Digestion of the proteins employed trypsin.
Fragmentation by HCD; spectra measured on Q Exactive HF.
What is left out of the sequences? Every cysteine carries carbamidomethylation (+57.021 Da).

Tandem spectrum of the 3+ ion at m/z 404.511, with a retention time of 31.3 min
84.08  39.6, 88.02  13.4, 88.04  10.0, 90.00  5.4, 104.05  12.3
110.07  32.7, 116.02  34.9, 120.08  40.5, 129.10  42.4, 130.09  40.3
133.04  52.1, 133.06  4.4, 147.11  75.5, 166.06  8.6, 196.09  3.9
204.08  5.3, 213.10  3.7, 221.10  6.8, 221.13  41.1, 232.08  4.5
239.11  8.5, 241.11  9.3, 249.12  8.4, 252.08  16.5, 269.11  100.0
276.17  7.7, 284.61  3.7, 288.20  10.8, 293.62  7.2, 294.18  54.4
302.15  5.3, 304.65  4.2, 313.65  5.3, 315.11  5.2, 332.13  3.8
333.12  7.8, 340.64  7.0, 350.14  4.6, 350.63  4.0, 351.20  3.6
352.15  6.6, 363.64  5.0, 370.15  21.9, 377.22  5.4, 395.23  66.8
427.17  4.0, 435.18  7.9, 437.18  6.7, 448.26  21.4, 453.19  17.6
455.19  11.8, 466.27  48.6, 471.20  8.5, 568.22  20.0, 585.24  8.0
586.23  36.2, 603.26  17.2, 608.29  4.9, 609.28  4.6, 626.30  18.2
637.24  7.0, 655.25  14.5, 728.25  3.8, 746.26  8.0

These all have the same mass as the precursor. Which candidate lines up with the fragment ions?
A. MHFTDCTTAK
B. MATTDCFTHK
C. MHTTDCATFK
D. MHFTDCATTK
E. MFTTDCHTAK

Best fit: C

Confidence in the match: 0.99
Explained peaks:
* 147.11 = y1 +K
* 294.18 = y2 +F
* 395.23 = y3 +T
* 466.27 = y4 +A
* 626.30 = y5 +C
* 313.65 = y5++
* 269.11 = b2 +MH
* 370.15 = b3 +T
* 471.20 = b4 +T
* 586.23 = b5 +D
* 293.62 = b5++
* 746.26 = b6 +C
* 129.10 = y1-H2O
* 130.09 = y1-NH3
* 276.17 = y2-H2O
* 377.22 = y3-H2O
* 448.26 = y4-H2O
* 608.29 = y5-H2O
* 304.65 = y5-H2O++
* 352.15 = b3-H2O
* 453.19 = b4-H2O
* 568.22 = b5-H2O
* 284.61 = b5-H2O++
* 728.25 = b6-H2O
* 241.11 = a2
* 204.08 = CA-CO internal
* 221.10 = HT-H2O internal
* 221.13 = TF-CO internal
* 232.08 = CA internal
* 239.11 = HT internal
* 249.12 = TF internal
* 315.11 = CAT-H2O internal
* 333.12 = CAT internal
* 455.19 = HTTD internal
* 84.08 = Imm-K-NH3
* 88.04 = Imm-D
* 104.05 = Imm-M
* 110.07 = Imm-H
* 120.08 = Imm-F
* 133.04 = Imm-C(cam)